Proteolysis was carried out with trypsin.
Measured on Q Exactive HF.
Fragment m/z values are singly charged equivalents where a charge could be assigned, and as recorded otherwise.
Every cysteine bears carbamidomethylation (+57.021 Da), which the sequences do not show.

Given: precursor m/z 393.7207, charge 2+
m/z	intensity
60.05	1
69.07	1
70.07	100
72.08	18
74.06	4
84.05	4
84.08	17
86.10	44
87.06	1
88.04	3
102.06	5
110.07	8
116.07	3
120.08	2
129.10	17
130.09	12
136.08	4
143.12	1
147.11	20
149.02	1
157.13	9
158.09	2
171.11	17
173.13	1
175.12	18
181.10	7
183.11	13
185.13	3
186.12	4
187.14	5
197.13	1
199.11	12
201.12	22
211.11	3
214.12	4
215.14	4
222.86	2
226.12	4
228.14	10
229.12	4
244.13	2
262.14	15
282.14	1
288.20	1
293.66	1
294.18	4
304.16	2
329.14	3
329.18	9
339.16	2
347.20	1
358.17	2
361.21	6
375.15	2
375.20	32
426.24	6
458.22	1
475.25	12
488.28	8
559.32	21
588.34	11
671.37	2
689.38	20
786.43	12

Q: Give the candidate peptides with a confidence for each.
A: PTINVDK
Conf.: 0.99

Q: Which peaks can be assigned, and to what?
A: 147.11 [y1], 262.14 [y2], 361.21 [y3], 475.25 [y4], 588.34 [y5], 689.38 [y6], 199.11 [b2], 426.24 [b4], 129.10 [y1-H2O], 130.09 [y1-NH3], 244.13 [y2-H2O], 458.22 [y4-NH3], 671.37 [y6-H2O], 181.10 [b2-H2O], 294.18 [b3-H2O], 171.11 [a2], 786.43 [parent], 186.12 [NV-CO internal], 187.14 [TI-CO internal], 197.13 [TI-H2O internal], 214.12 [NV internal], 215.14 [TI internal], 228.14 [IN internal], 329.14 [NVD internal], 329.18 [TIN internal], 70.07 [imm(P)], 72.08 [imm(V)], 74.06 [imm(T)], 84.08 [imm(K-NH3)], 86.10 [imm(L/I)], 87.06 [imm(N)], 88.04 [imm(D)]

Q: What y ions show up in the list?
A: y1, y2, y3, y4, y5 and y6.

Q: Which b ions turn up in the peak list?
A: b2 and b4.

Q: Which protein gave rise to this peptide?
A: phenylalanine--tRNA ligase (SMACR_05125, A0A8S8ZUV8), residues 2 to 8.